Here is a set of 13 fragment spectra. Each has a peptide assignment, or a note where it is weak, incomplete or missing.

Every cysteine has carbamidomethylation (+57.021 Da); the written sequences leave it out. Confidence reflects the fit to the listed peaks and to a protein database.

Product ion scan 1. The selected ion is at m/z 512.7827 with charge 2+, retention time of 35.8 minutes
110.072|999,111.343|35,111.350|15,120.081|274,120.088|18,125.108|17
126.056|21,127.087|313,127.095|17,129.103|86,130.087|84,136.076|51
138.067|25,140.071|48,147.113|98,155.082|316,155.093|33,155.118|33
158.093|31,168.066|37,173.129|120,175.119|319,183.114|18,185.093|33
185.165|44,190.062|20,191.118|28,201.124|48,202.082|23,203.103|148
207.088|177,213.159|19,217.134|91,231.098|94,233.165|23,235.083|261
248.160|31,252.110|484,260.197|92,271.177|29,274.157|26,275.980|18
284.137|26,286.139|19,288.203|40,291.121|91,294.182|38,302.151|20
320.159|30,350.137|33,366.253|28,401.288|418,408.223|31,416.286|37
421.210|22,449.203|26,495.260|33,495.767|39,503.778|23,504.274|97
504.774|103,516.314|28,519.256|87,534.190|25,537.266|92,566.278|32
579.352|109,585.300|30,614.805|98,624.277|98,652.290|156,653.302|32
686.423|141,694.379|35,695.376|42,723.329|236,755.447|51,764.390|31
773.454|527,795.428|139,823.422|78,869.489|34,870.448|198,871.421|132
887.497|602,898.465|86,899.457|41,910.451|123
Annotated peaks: 110.072 -> immonium H, 158.093 -> y(1)-NH3, 175.119 -> y(1), 202.082 -> internal-NS, 235.083 -> b(2)-NH3, 252.110 -> b(2), 271.177 -> y(2)-NH3, 286.139 -> internal-GID, 288.203 -> y(2), 401.288 -> y(3), 503.778 -> p-H2O^2, 504.274 -> p-NH3^2, 504.774 -> p-NH3^2 M+1, 516.314 -> y(4), 624.277 -> b(6), 686.423 -> y(6), 755.447 -> y(7)-H2O, 773.454 -> y(7), 869.489 -> y(8)-H2O, 887.497 -> y(8)
Peptide matches:
1. HNSGIDLLR | 0.99
Mods: none
Theoretical neutral mass: 1023.5461 Da
Cleavages seen: 7 of 8

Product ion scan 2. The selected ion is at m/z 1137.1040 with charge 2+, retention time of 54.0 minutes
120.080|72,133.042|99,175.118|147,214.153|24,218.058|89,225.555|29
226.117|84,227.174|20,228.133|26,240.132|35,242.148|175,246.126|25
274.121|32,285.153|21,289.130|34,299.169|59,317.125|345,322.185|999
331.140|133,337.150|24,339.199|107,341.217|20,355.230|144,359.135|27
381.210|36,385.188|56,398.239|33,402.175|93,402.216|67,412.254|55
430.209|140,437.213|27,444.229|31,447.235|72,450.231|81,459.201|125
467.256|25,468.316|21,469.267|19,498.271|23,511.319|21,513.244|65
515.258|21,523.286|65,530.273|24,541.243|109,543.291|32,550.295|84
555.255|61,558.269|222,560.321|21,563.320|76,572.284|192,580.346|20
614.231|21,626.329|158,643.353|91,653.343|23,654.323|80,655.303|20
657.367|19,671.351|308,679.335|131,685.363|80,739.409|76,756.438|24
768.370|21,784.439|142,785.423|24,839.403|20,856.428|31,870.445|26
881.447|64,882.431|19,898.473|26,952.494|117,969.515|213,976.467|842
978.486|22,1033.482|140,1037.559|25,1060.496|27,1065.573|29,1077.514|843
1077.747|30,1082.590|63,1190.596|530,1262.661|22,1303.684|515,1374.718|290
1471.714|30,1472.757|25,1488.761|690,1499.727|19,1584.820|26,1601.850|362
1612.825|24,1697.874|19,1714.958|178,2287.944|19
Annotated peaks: 120.080 -> immonium F, 133.042 -> immonium C(cam), 175.118 -> y(1), 214.153 -> internal-LQ-CO, 218.058 -> internal-GC, 227.174 -> internal-LI, 228.133 -> internal-IN, 242.148 -> internal-LQ, 246.126 -> internal-CL-CO, 274.121 -> internal-CL, 289.130 -> a(3), 299.169 -> internal-INA, 317.125 -> b(3), 322.185 -> y(2), 331.140 -> internal-GCL, 341.217 -> internal-LIN, 355.230 -> internal-LQL, 402.175 -> internal-CLQ, 402.216 -> a(4), 412.254 -> internal-LINA, 430.209 -> b(4), 437.213 -> y(3), 459.201 -> internal-GCLQ, 468.316 -> internal-LQLI, 515.258 -> internal-CLQL, 530.273 -> a(5), 541.243 -> b(5)-NH3, 550.295 -> y(4), 558.269 -> b(5), 643.353 -> a(6), 653.343 -> b(6)-H2O, 654.323 -> b(6)-NH3, 671.351 -> b(6), 679.335 -> y(5), 756.438 -> a(7), 784.439 -> b(7), 881.447 -> b(8)-NH3, 898.473 -> b(8), 952.494 -> b(9)-NH3, 969.515 -> b(9), 976.467 -> y(8), 1060.496 -> y(9)-NH3, 1065.573 -> b(10)-NH3, 1077.514 -> y(9), 1082.590 -> b(10), 1190.596 -> y(10), 1303.684 -> y(11), 1374.718 -> y(12), 1488.761 -> y(13), 1584.820 -> y(14)-NH3, 1601.850 -> y(14)
Peptide matches:
1. VGCLQLINALITPAEELDFR picked at isotope +1 | 0.90
Mods: only the fixed ones
Theoretical neutral mass: 2271.1933 Da
Cleavages seen: 15 of 19

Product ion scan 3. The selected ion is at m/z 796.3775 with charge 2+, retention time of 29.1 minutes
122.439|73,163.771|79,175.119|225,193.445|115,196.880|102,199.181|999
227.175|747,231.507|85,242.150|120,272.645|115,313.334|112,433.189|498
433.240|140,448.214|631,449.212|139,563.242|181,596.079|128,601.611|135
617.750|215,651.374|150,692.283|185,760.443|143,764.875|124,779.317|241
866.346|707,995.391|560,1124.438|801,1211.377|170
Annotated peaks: 175.119 -> y(1), 199.181 -> a(2), 227.175 -> b(2), 242.150 -> internal-IQ, 448.214 -> y(4), 563.242 -> y(5), 617.750 -> y(11)-H2O^2, 692.283 -> y(6), 779.317 -> y(7), 866.346 -> y(8), 995.391 -> y(9), 1124.438 -> y(10)
Peptide matches:
1. LLIQEESSEDASDR | 0.99
Mods: none
Theoretical neutral mass: 1590.7373 Da
Cleavages seen: 9 of 13

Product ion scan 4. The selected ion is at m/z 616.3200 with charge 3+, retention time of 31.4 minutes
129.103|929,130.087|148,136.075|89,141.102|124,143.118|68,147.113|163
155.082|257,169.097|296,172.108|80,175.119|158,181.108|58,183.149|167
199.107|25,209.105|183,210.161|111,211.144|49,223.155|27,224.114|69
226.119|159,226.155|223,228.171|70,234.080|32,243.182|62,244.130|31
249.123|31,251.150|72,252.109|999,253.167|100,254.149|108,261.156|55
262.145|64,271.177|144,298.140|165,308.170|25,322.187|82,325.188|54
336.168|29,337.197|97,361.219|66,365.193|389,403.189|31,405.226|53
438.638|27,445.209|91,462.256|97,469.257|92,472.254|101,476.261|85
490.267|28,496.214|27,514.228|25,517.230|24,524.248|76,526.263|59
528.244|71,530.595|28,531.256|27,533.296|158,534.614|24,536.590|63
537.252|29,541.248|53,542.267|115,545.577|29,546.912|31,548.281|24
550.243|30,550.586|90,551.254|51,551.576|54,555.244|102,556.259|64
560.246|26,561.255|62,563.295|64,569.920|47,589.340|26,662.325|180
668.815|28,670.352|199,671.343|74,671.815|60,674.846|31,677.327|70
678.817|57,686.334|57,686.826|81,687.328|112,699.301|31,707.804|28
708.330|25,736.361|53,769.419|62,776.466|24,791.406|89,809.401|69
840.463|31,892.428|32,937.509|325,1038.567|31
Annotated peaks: 129.103 -> y(1)-H2O, 130.087 -> y(1)-NH3, 147.113 -> y(1), 224.114 -> a(2), 244.130 -> y(2)-H2O, 252.109 -> b(2), 298.140 -> internal-PAE, 308.170 -> internal-AVH, 337.197 -> a(3), 365.193 -> b(3), 405.226 -> internal-PAVH, 445.209 -> internal-PAEF, 462.256 -> y(4), 469.257 -> y(9)^2, 476.261 -> internal-PAVHA, 533.296 -> y(5), 563.295 -> internal-PAVHAS, 662.325 -> b(6), 670.352 -> y(6), 769.419 -> y(7), 809.401 -> b(7), 840.463 -> y(8), 892.428 -> b(8)-H2O, 937.509 -> y(9), 1038.567 -> y(10)
Peptide matches:
1. (+43.01)-AHLPAEFTPAVHASLDK | 0.99
Mods: carbamylation on the N-terminus
Theoretical neutral mass: 1845.9373 Da
Cleavages seen: 11 of 16

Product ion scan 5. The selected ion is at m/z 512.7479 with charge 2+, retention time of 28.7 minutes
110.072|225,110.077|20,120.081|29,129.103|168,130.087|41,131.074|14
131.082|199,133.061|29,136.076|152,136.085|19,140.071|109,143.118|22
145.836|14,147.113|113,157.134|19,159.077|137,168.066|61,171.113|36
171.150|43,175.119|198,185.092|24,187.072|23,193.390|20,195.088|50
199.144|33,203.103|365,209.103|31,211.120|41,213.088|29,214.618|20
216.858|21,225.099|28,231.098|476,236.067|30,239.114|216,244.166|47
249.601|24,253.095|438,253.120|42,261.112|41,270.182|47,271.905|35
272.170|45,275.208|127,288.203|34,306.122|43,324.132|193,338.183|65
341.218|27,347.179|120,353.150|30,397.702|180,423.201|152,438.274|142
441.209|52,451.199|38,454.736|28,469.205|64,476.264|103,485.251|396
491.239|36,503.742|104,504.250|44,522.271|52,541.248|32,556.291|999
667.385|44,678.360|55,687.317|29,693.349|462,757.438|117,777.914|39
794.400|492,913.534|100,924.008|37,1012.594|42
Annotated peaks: 110.072 -> immonium H, 120.081 -> immonium F, 136.076 -> immonium Y, 175.119 -> y(1), 203.103 -> a(2), 209.103 -> internal-HA, 211.120 -> internal-TH-CO, 213.088 -> b(2)-H2O, 231.098 -> b(2), 239.114 -> internal-TH, 338.183 -> y(2), 347.179 -> y(5)^2, 397.702 -> y(6)^2, 441.209 -> a(4), 451.199 -> b(4)-H2O, 469.205 -> b(4), 485.251 -> y(3), 503.742 -> p-H2O^2, 556.291 -> y(4), 687.317 -> b(6), 693.349 -> y(5), 794.400 -> y(6)
Peptide matches:
1. TETHAFYR | 0.99
Mods: none
Theoretical neutral mass: 1023.4774 Da
Cleavages seen: 6 of 7

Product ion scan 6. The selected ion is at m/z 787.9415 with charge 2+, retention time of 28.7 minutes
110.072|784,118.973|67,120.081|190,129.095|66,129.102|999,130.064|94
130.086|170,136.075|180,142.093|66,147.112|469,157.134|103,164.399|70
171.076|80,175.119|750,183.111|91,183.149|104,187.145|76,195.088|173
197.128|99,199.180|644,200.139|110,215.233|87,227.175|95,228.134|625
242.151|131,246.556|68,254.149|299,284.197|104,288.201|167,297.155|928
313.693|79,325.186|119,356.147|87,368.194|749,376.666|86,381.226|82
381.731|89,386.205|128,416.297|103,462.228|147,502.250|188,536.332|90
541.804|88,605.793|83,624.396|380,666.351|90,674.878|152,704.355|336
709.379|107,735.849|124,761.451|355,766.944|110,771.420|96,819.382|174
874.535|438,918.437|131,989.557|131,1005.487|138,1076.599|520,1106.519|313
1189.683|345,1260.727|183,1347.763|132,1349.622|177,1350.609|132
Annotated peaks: 110.072 -> immonium H, 175.119 -> y(1), 200.139 -> a(2), 228.134 -> b(2), 288.201 -> y(2), 297.155 -> b(3)-H2O, 368.194 -> b(4)-H2O, 386.205 -> b(4), 416.297 -> y(3), 536.332 -> y(4)-NH3, 624.396 -> y(5), 761.451 -> y(6), 874.535 -> y(7), 989.557 -> y(8), 1076.599 -> y(9), 1189.683 -> y(10), 1260.727 -> y(11), 1347.763 -> y(12)
Peptide matches:
1. (+43.01)-ALSALSDLHAHKLR | 0.99
Mods: carbamylation on the N-terminus
Theoretical neutral mass: 1573.8689 Da
Cleavages seen: 11 of 13

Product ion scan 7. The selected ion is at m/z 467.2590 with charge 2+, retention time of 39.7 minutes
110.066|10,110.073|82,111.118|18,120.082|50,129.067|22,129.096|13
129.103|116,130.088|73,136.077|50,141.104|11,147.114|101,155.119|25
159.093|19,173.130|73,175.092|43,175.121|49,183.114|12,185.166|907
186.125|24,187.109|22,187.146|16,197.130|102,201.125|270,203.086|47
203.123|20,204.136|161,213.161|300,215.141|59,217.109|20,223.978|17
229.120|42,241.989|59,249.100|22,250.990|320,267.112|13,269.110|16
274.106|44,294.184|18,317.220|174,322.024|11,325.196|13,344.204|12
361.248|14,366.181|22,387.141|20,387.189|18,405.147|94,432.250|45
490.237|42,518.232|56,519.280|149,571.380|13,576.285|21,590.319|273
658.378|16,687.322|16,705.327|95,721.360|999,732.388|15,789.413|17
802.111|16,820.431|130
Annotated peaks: 129.103 -> y(1)-H2O, 130.088 -> y(1)-NH3, 147.114 -> y(1), 175.092 -> internal-MA-CO, 185.166 -> a(2), 186.125 -> y(2)-H2O, 187.109 -> y(2)-NH3, 201.125 -> internal-DL-CO, 203.086 -> internal-MA, 204.136 -> y(2), 213.161 -> b(2), 229.120 -> internal-DL, 274.106 -> internal-ASD, 317.220 -> y(3), 344.204 -> b(3), 387.189 -> internal-ASDL, 405.147 -> internal-MASD, 432.250 -> y(4), 519.280 -> y(5), 590.319 -> y(6), 721.360 -> y(7), 820.431 -> y(8)
Peptide matches:
1. LVMASDLGK | 0.99
Mods: none
Theoretical neutral mass: 932.5001 Da
Cleavages seen: 8 of 8

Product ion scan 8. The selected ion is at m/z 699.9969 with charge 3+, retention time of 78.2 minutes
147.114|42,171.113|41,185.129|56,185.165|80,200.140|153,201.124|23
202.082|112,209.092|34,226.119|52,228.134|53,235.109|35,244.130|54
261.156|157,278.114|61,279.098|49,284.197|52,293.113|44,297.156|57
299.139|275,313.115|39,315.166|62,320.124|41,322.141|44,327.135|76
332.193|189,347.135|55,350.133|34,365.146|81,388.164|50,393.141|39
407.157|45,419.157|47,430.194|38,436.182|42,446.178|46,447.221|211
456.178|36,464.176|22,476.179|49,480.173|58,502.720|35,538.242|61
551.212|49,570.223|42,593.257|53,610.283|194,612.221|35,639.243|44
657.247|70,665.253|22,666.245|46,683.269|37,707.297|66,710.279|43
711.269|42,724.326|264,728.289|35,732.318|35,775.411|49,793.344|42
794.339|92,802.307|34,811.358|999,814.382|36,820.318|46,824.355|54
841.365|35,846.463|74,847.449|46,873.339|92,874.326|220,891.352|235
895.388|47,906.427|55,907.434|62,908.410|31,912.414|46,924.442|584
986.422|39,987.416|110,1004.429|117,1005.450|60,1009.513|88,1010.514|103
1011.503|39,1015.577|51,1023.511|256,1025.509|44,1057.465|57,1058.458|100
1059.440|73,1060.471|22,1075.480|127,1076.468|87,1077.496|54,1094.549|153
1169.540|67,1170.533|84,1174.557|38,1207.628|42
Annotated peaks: 147.114 -> y(1), 171.113 -> internal-AV, 185.129 -> internal-AL, 201.124 -> internal-LS, 202.082 -> internal-NS, 235.109 -> internal-YA, 244.130 -> y(2)-NH3, 261.156 -> y(2), 278.114 -> internal-NY, 279.098 -> internal-YD, 284.197 -> internal-LAV, 293.113 -> internal-YE, 299.139 -> a(2), 315.166 -> y(3)-NH3, 322.141 -> internal-SYA, 327.135 -> b(2), 332.193 -> y(3), 347.135 -> internal-NSY-H2O, 350.133 -> internal-YDA, 365.146 -> internal-NSY, 393.141 -> internal-NYD, 407.157 -> internal-YEN, 430.194 -> y(4)-NH3, 436.182 -> internal-NSYA, 447.221 -> y(4), 456.178 -> b(3), 464.176 -> internal-NYDA, 480.173 -> internal-SNYD, 570.223 -> b(4), 593.257 -> y(5)-NH3, 610.283 -> y(5), 639.243 -> b(5)-H2O, 657.247 -> b(5), 707.297 -> y(6)-NH3, 724.326 -> y(6), 793.344 -> y(7)-H2O, 794.339 -> y(7)-NH3, 802.307 -> b(6)-H2O, 811.358 -> y(7), 820.318 -> b(6), 873.339 -> b(7)-H2O, 874.326 -> b(7)-NH3, 891.352 -> b(7), 906.427 -> y(8)-H2O, 907.434 -> y(8)-H2O M+1, 924.442 -> y(8), 986.422 -> b(8)-H2O, 987.416 -> b(8)-NH3, 1004.429 -> b(8), 1023.511 -> y(9), 1057.465 -> b(9)-H2O, 1058.458 -> b(9)-NH3, 1075.480 -> b(9), 1094.549 -> y(10), 1174.557 -> b(10), 1207.628 -> y(11)
Peptide matches:
1. YYENSYALAVLSNYDANK | 0.99
Mods: none
Theoretical neutral mass: 2096.9691 Da
Cleavages seen: 16 of 17

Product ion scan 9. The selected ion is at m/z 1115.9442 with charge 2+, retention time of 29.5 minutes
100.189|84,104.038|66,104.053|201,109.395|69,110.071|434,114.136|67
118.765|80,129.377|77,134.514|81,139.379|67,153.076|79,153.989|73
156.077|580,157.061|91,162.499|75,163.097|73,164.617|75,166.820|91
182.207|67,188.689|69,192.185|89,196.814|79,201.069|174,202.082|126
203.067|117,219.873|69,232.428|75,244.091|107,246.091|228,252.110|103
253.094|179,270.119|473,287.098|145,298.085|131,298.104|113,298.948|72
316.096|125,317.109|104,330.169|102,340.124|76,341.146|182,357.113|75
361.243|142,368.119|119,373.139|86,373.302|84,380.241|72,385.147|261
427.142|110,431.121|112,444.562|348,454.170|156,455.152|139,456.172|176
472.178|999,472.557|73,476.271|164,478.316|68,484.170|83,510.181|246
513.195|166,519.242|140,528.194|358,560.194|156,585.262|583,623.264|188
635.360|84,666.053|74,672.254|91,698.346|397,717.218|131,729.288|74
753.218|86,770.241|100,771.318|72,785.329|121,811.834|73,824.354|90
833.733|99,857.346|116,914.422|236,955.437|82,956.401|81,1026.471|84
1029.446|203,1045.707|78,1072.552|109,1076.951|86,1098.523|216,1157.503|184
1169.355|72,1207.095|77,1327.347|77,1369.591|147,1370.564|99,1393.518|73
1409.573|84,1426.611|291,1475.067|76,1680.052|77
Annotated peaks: 104.053 -> immonium M, 110.071 -> immonium H, 156.077 -> y(1), 202.082 -> internal-NS, 203.067 -> internal-SD, 244.091 -> internal-DQ, 246.091 -> b(2), 252.110 -> y(2)-H2O, 253.094 -> y(2)-NH3, 270.119 -> y(2), 287.098 -> internal-N(+0.98)GN, 316.096 -> b(3)-NH3, 317.109 -> internal-NSD, 330.169 -> internal-SEL, 341.146 -> internal-PDQ, 368.119 -> y(3)-NH3, 385.147 -> y(3), 431.121 -> b(4)-NH3, 454.170 -> y(4)-H2O, 455.152 -> y(4)-NH3, 456.172 -> internal-PDQD, 472.178 -> y(4), 585.262 -> y(5), 698.346 -> y(6), 717.218 -> b(7)-NH3, 914.422 -> y(8), 1029.446 -> y(9), 1157.503 -> y(10), 1369.591 -> y(12), 1409.573 -> y(13)-NH3, 1426.611 -> y(13)
Peptide matches:
1. MNSDN(+0.98)GNAGPDQDSELLSDNH | 0.75
2. MN(+0.98)SDNGNAGPDQDSELLSDNH | 0.10
3. MNSDNGN(+0.98)AGPDQDSELLSDNH | 0.10
The fragments leave the site open.

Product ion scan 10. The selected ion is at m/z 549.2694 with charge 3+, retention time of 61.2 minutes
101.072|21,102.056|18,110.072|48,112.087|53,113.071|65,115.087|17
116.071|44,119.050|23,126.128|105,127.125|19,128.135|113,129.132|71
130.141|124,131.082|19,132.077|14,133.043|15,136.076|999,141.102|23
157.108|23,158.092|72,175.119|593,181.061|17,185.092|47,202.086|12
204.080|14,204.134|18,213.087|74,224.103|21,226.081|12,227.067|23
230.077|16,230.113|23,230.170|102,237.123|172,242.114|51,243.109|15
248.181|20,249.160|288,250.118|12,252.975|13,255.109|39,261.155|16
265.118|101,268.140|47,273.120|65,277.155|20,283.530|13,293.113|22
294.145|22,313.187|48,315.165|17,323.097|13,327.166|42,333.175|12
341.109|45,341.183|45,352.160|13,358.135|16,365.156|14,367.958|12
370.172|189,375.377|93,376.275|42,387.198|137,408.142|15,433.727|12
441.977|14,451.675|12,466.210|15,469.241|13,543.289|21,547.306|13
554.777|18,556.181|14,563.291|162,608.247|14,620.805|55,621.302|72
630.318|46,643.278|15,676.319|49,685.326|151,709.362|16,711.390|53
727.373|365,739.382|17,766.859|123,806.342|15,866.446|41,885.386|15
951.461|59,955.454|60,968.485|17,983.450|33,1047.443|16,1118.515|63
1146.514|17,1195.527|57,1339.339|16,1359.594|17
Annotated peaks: 101.072 -> immonium Q, 102.056 -> immonium E, 112.087 -> immonium R-NH3, 136.076 -> immonium Y, 157.108 -> y(1)-H2O, 158.092 -> y(1)-NH3, 175.119 -> y(1), 185.092 -> internal-PS, 213.087 -> internal-PD, 224.103 -> internal-PSG-H2O, 230.077 -> internal-DN, 242.114 -> internal-PSG, 243.109 -> internal-NQ, 249.160 -> a(2), 265.118 -> internal-YE-CO, 273.120 -> y(2)-NH3, 277.155 -> b(2), 293.113 -> internal-YE, 341.183 -> internal-PSGV, 358.135 -> internal-DNQ, 370.172 -> y(3)-NH3, 387.198 -> y(3), 408.142 -> internal-YED, 433.727 -> y(8)-NH3^2, 469.241 -> y(4)-NH3, 543.289 -> y(5), 554.777 -> y(10)-NH3^2, 563.291 -> y(10)^2, 620.805 -> y(11)^2, 621.302 -> b(11)-H2O^2, 630.318 -> y(6), 676.319 -> y(12)-H2O^2, 685.326 -> y(12)^2, 709.362 -> y(7)-H2O, 727.373 -> y(7), 766.859 -> y(13)^2, 866.446 -> y(8)-NH3
Peptide matches:
1. IYEDNQRPSGVPDR | 0.99
Mods: none
Theoretical neutral mass: 1644.7856 Da
Cleavages seen: 9 of 13

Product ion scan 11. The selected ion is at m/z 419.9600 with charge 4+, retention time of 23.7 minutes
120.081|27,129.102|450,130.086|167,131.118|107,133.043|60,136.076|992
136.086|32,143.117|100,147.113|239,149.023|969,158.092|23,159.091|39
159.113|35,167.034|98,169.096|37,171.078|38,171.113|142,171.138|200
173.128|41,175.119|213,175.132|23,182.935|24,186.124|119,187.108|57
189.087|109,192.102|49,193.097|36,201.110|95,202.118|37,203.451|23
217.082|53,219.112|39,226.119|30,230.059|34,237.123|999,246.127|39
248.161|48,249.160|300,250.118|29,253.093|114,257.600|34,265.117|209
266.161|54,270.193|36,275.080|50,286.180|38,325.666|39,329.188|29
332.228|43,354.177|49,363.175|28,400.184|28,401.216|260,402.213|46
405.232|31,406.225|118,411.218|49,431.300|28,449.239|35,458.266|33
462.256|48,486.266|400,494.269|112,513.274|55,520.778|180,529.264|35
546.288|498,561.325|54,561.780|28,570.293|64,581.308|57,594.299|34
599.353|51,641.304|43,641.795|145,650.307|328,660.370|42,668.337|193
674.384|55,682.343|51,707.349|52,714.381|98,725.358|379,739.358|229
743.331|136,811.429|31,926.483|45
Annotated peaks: 129.102 -> y(1)-H2O, 130.086 -> y(1)-NH3, 133.043 -> immonium C(cam), 136.076 -> immonium Y, 147.113 -> y(1), 237.123 -> a(2), 248.161 -> y(2), 265.117 -> b(2), 329.188 -> y(6)-NH3^2, 400.184 -> internal-PSNT, 406.225 -> y(7)^2, 449.239 -> y(4), 513.274 -> y(9)^2, 529.264 -> y(5)-NH3, 546.288 -> y(5), 561.780 -> y(10)-NH3^2, 570.293 -> y(10)^2, 641.304 -> y(11)-H2O^2, 641.795 -> y(11)-NH3^2, 650.307 -> y(11)^2, 674.384 -> y(6), 926.483 -> y(8)
Peptide matches:
1. TYICNVN(+0.98)HKPSNTK | 0.85
2. TYICN(+0.98)VNHKPSNTK | 0.05
The fragments leave the site open.
Mods: deamidation on N7
Theoretical neutral mass: 1675.7988 Da
Cleavages seen: 11 of 13

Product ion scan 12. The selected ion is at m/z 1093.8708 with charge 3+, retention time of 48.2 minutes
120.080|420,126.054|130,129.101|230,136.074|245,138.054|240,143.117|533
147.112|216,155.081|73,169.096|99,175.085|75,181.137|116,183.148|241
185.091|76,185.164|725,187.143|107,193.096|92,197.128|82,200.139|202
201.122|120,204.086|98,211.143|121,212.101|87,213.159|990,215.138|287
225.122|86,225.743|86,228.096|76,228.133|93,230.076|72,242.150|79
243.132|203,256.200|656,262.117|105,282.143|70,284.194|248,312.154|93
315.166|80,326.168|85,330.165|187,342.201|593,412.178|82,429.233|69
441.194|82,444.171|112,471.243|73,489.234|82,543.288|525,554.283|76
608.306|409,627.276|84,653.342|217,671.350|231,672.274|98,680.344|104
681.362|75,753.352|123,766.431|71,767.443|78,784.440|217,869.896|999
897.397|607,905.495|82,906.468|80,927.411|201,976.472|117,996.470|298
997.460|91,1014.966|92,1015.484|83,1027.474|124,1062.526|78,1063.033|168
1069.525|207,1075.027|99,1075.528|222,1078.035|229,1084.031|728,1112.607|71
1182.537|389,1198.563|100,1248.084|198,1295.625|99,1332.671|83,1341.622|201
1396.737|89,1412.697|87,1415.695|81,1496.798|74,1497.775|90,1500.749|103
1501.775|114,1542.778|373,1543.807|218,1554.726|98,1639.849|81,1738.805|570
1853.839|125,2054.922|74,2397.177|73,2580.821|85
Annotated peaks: 129.101 -> y(1)-H2O, 147.112 -> y(1), 185.091 -> internal-PS, 185.164 -> a(2), 187.143 -> internal-TL-CO, 197.128 -> internal-TL-H2O, 200.139 -> internal-NL-CO, 201.122 -> internal-LS, 212.101 -> internal-PN, 213.159 -> b(2), 215.138 -> internal-TL, 225.122 -> internal-LE-H2O, 228.133 -> internal-NL, 230.076 -> internal-DN, 243.132 -> internal-LE, 312.154 -> internal-LDT-H2O, 315.166 -> y(3)-NH3, 326.168 -> internal-IDP, 330.165 -> internal-LDT, 342.201 -> b(3), 412.178 -> y(7)-NH3^2, 429.233 -> internal-DTLV, 444.171 -> internal-PSSGD, 471.243 -> internal-LELD, 543.288 -> y(5), 653.342 -> b(6)-H2O, 671.350 -> b(6), 680.344 -> y(6), 766.431 -> b(7)-H2O, 784.440 -> b(7), 869.896 -> y(16)^2, 897.397 -> y(8), 927.411 -> y(17)^2, 996.470 -> y(9), 1027.474 -> y(19)^2, 1075.027 -> y(20)-H2O^2, 1075.528 -> y(20)-H2O^2 M+1, 1084.031 -> y(20)^2, 1182.537 -> y(10), 1198.563 -> y(22)^2, 1248.084 -> y(23)^2, 1295.625 -> y(11), 1554.726 -> y(14), 1738.805 -> y(16), 1853.839 -> y(17)
Peptide matches:
1. VLELDTLVDNLSIDPSSGDIWVGCHPNGQK picked at isotope +1 | 0.90
Mods: only the fixed ones
Theoretical neutral mass: 3277.5925 Da
Cleavages seen: 17 of 29

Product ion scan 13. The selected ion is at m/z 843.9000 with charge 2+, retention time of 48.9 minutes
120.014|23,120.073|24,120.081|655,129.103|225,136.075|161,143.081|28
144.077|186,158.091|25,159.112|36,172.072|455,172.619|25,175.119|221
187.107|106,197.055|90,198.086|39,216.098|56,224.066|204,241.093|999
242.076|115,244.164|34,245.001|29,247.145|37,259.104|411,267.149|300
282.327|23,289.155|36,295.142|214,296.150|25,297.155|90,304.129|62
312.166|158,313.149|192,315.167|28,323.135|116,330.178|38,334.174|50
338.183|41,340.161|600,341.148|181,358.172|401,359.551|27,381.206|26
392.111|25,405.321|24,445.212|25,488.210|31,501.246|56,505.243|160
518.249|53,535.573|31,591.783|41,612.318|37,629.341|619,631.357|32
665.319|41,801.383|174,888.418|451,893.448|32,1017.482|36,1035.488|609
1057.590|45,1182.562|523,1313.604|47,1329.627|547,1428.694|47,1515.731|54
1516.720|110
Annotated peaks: 120.081 -> immonium F, 136.075 -> immonium Y, 144.077 -> a(1), 158.091 -> y(1)-NH3, 159.112 -> internal-SV-CO, 172.072 -> b(1), 175.119 -> y(1), 187.107 -> internal-SV, 241.093 -> b(2)-H2O, 242.076 -> b(2)-NH3, 247.145 -> internal-VF, 259.104 -> b(2), 267.149 -> internal-FF-CO, 295.142 -> internal-FF, 330.178 -> a(3), 334.174 -> internal-SVF, 338.183 -> y(2), 340.161 -> b(3)-H2O, 341.148 -> b(3)-NH3, 358.172 -> b(3), 488.210 -> b(4)-NH3, 501.246 -> y(3), 505.243 -> b(4), 518.249 -> y(8)^2, 591.783 -> y(9)^2, 612.318 -> y(4)-NH3, 629.341 -> y(4), 665.319 -> y(10)^2, 801.383 -> y(6), 888.418 -> y(7), 1017.482 -> y(8)-H2O, 1035.488 -> y(8), 1182.562 -> y(9), 1329.627 -> y(10), 1428.694 -> y(11), 1515.731 -> y(12)
Peptide matches:
1. (+43.01)-QSVFFFSGDKYYR | 0.99
Mods: carbamylation on the N-terminus
Theoretical neutral mass: 1685.7838 Da
Cleavages seen: 11 of 12

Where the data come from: This sample is of Homo sapiens origin. The method of fragmentation was HCD.